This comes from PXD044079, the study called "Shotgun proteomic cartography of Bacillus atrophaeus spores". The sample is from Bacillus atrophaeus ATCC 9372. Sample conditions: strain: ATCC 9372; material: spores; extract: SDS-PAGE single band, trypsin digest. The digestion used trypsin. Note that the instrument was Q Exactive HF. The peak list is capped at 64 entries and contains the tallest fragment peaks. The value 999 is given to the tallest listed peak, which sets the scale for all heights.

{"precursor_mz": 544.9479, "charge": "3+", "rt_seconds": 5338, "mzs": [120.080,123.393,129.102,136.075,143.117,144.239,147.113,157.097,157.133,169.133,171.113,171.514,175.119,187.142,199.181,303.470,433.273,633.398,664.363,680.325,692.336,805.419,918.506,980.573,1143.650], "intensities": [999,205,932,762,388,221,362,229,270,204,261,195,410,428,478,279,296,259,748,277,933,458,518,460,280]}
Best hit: SSMPSYSLFSLGTKK
Certainty: very likely, 90%
PTMs: none
Monoisotopic mass: 1631.8229 Da
Species: Bacillus atrophaeus
Residues the ladder does not order: S1-M3, P4-S5, S7-F9, S10-L11, G12-K14
Peak assignments: 147.113 -> y1, 433.273 -> y4, 633.398 -> y6, 980.573 -> y9, 1143.650 -> y10, 664.363 -> y12++, 129.102 -> y1-H2O, 120.080 -> Imm-F, 136.075 -> Imm-Y